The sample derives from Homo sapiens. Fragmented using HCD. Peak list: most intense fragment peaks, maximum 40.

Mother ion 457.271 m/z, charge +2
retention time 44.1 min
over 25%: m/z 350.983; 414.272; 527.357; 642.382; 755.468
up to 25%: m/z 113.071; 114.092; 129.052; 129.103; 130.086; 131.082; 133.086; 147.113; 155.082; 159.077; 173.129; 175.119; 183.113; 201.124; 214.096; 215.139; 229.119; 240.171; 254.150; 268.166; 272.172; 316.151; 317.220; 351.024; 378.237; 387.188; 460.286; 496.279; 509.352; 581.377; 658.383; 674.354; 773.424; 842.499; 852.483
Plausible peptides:
- ASIDLPGIK, high, 99%
Modified residues: none
Calculated monoisotopic mass: 912.5280 Da
Matched intensity: 78%
Observed mass: 912.527 Da
Stretches of unproven order: G7-I8
Peak identities: y6 642.382, y4 414.272, y7 755.468, y5 527.357, internal SI-28 173.129, b2 159.077, a2 131.082, y8 842.499, internal SI 201.124, b3-18 254.150, internal LPG 268.166, internal PG 155.082, internal ID 229.119, y7^2 378.237, internal SI-18 183.113, internal SID 316.151, y3 317.220, y1 147.113, y1-18 129.103, y1-17 130.086, b4 387.188